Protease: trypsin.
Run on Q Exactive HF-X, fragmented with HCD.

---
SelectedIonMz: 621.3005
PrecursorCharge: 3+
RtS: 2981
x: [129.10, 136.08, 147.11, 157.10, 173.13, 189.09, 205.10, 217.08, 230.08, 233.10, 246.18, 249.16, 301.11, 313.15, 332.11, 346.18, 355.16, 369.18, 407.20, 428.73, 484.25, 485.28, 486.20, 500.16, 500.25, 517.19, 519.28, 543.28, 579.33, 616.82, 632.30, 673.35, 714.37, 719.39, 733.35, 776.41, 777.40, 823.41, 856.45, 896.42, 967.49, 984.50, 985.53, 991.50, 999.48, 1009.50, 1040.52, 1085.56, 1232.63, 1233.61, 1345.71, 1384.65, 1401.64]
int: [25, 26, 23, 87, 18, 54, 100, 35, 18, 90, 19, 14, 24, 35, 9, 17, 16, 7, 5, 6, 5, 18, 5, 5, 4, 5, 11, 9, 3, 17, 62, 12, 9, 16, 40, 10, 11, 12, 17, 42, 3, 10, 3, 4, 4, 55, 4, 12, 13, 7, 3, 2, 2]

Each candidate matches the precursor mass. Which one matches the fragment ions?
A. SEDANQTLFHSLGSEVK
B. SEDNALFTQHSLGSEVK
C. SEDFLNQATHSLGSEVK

SEDNALFTQHSLGSEVK (B).

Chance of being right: 99%
Ions assigned: 147.11 is y1+, 246.18 is y2+, 519.28 is y5+, 719.39 is y7+, 856.45 is y8+, 428.73 is y8++, 984.50 is y9+, 1085.56 is y10+, 543.28 is y10++, 1232.63 is y11+, 616.82 is y11++, 1345.71 is y12+, 673.35 is y12++, 823.41 is y15++, 217.08 is b2+, 332.11 is b3+, 517.19 is b5+, 129.10 is y1-H2O+, 967.49 is y9-NH3+, 484.25 is y9-NH3++, 500.16 is b5-NH3+, 189.09 is a2+, 301.11 is internal-DNA